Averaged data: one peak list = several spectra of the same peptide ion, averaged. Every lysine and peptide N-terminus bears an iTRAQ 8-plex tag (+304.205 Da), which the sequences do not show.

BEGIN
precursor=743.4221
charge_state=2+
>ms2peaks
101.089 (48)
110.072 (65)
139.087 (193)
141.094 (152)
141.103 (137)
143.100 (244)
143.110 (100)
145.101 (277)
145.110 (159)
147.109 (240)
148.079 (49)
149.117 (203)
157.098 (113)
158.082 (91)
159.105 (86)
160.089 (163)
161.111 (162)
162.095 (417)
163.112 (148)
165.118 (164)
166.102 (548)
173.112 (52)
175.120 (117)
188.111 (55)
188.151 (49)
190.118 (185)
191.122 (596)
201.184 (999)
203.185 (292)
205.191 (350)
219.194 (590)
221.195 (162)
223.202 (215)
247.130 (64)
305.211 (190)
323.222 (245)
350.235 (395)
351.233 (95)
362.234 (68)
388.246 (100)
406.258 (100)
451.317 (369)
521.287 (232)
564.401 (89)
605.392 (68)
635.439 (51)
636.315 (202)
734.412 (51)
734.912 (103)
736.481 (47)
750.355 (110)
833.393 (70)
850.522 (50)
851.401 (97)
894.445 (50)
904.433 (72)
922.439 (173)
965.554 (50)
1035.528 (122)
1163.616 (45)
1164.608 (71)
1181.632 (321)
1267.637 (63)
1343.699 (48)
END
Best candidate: TDN[Deamidated]NTALK
Certainty: 99%
Close rivals: nothing close
Mods: deamidation on N3
Chemical formula: C49[13C]14H108N16[15N]2O22
Monoisotopic mass: 1484.8296 Da
Explained intensity: 20%
Bonds covered: 7 of 7
Protein: Ferric uptake regulation protein (fur, P0A9A9)
Peak labels: y1 at 451.32, y2 at 564.40, y3 at 635.44, y4 at 736.48, y5 at 850.52, y6 at 965.55, b1 at 406.26, b2 at 521.29, b3 at 636.32, b4 at 750.36, b5 at 851.40, b6 at 922.44, b7 at 1035.53, b5-H2O at 833.39, b6-H2O at 904.43, a6 at 894.45, p-H2O²⁺ at 734.41, p-NH3²⁺ at 734.91, cleaved tag at 305.21

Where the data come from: Species sampled: Escherichia coli. These are HCD spectra.